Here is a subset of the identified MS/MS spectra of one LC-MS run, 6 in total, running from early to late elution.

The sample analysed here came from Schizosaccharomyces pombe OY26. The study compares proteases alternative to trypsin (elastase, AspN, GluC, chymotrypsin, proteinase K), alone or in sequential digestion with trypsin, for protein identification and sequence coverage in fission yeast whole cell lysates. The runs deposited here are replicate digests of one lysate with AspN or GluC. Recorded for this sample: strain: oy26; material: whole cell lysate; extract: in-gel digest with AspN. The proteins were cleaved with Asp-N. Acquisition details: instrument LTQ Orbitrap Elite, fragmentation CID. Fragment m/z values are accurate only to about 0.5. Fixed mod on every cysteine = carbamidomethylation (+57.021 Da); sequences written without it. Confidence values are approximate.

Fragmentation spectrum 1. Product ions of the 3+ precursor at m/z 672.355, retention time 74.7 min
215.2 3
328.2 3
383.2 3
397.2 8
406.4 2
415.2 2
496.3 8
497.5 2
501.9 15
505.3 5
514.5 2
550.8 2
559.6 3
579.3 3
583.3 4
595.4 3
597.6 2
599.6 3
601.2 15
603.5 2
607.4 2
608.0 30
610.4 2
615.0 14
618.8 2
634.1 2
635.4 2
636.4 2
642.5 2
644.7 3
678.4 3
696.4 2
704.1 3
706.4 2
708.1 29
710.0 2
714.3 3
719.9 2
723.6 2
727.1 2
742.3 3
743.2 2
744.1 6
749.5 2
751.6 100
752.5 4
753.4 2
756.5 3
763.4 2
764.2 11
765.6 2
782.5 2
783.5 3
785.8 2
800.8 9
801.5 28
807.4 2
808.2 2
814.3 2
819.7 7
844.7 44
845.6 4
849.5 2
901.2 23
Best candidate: DVLSVSISPDNRQVVSGSR, probability 99%
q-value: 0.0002
Peak assignments: 215.2 (b2+) | 328.2 (b3+) | 397.2 (b4-H2O+) | 415.2 (b4+) | 496.3 (b5-H2O+) | 497.5 (b5-H2O+ isotope) | 501.9 (y9++) | 505.3 (y5+) | 559.6 (y10++) | 583.3 (b6-H2O+) | 601.2 (b6+ or y17+++) | 608.0 (y11++) | 708.1 (y13++) | 751.6 (y14++) | 783.5 (b8-H2O+) | 800.8 (y15++) | 801.5 (b8+) | 844.7 (y16++) | 901.2 (y17++)

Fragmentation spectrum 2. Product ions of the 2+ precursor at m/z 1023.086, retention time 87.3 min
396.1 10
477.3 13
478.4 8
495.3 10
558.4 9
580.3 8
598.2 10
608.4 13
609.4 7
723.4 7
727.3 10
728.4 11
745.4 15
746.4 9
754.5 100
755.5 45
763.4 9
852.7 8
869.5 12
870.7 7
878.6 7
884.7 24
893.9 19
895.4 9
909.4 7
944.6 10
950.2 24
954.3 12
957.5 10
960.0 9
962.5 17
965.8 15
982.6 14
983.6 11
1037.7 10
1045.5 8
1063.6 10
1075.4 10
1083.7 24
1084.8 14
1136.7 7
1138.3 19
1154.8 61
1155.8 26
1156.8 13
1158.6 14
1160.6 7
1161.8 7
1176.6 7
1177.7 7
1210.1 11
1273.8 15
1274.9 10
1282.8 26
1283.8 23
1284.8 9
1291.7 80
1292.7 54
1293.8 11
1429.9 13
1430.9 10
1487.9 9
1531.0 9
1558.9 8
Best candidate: DINATTFKATIDPVAKVLK, probability 99%
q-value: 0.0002
Peak assignments: 396.1 (b4-H2O+) | 558.4 (y5+) | 598.2 (b6-H2O+) | 745.4 (b7-H2O+) | 754.5 (y7+) | 755.5 (y7+ isotope) | 763.4 (b7+) | 869.5 (y8+) | 870.7 (y8+ isotope) | 944.6 (b9-H2O+) | 950.2 (b18++) | 962.5 (b9+) | 965.8 (y18++) | 982.6 (y9+) | 983.6 (y9+ isotope) | 1045.5 (b10-H2O+) | 1063.6 (b10+) | 1083.7 (y10+) | 1084.8 (y10+ isotope) | 1136.7 (y11-H2O+) | 1154.8 (y11+) | 1155.8 (y11+ isotope) | 1158.6 (b11-H2O+) | 1176.6 (b11+) | 1282.8 (y12+) | 1283.8 (y12+ isotope) | 1291.7 (b12+) | 1292.7 (b12+ isotope) | 1429.9 (y13+) | 1430.9 (y13+ isotope) | 1487.9 (b14+) | 1531.0 (y14+) | 1558.9 (b15+)

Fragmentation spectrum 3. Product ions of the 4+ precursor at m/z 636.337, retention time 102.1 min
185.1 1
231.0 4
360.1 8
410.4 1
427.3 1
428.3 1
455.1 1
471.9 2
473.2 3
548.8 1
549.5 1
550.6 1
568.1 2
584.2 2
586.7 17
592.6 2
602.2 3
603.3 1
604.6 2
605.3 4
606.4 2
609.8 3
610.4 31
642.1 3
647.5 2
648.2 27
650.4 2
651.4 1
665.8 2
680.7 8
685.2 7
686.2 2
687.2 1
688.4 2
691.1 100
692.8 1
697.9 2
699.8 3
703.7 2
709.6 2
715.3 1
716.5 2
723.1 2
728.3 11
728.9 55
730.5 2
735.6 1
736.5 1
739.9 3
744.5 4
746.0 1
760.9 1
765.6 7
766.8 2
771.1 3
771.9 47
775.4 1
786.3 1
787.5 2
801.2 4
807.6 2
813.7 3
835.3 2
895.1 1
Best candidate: DDELEIARIQGETFFKTVFRK, probability 99%
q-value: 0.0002
Peak assignments: 231.0 (b2+) | 360.1 (b3+) | 471.9 (b8++) | 473.2 (b4+) | 586.7 (y14+++) | 602.2 (b5+) | 603.3 (b5+ isotope) | 610.4 (y15+++) | 648.2 (y16+++) | 650.4 (y5+) | 680.7 (y11++) | 691.1 (y17+++) | 744.5 (y12++) | 771.9 (y19+++)

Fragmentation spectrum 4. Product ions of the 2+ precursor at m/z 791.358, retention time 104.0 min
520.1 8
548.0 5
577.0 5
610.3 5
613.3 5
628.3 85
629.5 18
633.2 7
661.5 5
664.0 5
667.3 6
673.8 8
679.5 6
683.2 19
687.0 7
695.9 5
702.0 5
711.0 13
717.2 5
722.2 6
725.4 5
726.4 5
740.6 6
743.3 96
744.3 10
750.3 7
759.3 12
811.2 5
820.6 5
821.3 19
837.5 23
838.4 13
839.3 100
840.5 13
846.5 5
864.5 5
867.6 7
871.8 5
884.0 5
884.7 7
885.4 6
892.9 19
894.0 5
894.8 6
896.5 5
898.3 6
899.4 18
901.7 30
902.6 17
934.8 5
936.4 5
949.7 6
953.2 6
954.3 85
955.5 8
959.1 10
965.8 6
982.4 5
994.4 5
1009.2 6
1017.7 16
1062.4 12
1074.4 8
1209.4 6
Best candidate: DAGEFYGVDPPTSNL, probability 90%
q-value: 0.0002
Peak assignments: 520.1 (b5+) | 610.3 (y6-H2O+) | 628.3 (y6+) | 629.5 (y6+ isotope) | 683.2 (b6+) | 722.2 (b7-H2O+) | 743.3 (y7+) | 744.3 (y7+ isotope) | 821.3 (b8-H2O+) | 839.3 (b8+) | 840.5 (b8+ isotope) | 899.4 (y9+) | 936.4 (b9-H2O+) | 954.3 (b9+) | 955.5 (b9+ isotope) | 1062.4 (y10+) | 1209.4 (y11+)

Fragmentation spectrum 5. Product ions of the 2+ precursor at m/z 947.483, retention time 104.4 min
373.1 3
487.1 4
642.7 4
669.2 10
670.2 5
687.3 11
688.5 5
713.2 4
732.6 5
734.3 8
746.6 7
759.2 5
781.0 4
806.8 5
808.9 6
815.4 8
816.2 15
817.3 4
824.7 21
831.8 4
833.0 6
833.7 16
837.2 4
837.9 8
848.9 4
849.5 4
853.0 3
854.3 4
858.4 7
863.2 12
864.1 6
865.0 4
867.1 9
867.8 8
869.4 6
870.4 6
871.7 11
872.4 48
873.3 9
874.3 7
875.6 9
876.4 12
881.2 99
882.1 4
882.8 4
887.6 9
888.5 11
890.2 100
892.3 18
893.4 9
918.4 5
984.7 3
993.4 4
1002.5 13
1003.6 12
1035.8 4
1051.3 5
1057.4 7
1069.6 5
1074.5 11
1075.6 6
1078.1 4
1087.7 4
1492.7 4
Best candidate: DYGSVEQIPFKNISSLP, probability 90%
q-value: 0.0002
Peak assignments: 687.3 (y12++) | 833.7 (b15++) | 881.2 (y16-H2O++ or b16-H2O++) | 887.6 (y8-H2O+) | 888.5 (y8-NH3+) | 890.2 (y16++ or b16++) | 892.3 (b8+) | 893.4 (b8+ isotope) | 1002.5 (y9+)

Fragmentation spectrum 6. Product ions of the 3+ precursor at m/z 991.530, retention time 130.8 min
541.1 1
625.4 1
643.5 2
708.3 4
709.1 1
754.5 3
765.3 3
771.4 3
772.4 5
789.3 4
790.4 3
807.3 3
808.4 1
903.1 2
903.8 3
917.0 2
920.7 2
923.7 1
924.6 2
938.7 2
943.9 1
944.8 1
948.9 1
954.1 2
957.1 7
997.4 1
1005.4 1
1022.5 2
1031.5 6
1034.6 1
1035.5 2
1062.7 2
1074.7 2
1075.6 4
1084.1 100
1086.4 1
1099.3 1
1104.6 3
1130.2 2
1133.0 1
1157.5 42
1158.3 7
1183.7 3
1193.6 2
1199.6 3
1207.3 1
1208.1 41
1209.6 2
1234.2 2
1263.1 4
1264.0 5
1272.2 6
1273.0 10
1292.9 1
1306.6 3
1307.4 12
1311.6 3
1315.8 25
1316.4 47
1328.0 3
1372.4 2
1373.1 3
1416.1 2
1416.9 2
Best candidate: DNISETFPYTYILPQNLLRKFVTIS, probability 90%
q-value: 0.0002
Peak assignments: 789.3 (b7-H2O+) | 807.3 (b7+) | 808.4 (b7+ isotope) | 903.1 (y15++) | 1084.1 (y18++) | 1157.5 (y19++) | 1208.1 (y20++) | 1272.2 (y21++) | 1315.8 (y22++)